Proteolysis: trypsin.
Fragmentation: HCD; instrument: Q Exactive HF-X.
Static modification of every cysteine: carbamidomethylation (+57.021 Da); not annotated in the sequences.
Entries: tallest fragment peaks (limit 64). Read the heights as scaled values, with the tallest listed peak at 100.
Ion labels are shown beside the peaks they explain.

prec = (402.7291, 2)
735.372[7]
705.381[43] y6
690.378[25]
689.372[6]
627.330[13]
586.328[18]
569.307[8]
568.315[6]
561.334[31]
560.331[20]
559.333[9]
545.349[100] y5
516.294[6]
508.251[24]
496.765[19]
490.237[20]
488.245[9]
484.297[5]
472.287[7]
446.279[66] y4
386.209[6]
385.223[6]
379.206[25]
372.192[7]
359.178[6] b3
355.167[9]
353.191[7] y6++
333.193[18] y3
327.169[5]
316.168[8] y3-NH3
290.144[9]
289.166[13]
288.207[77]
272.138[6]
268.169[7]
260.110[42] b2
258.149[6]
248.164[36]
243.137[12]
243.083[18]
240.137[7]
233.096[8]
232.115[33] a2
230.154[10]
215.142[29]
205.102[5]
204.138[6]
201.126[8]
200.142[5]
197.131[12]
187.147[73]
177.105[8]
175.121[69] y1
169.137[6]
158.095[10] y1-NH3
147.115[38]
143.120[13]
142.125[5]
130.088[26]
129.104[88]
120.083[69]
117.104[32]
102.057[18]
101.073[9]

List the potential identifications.
VCVITGR
Confidence: 99%

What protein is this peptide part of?
Large ribosomal subunit protein bL28 (rpmB, A0A2R8A0N1, Carnobacterium divergens), residues 4 to 10.

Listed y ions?
y1, y3, y4, y5 and y6.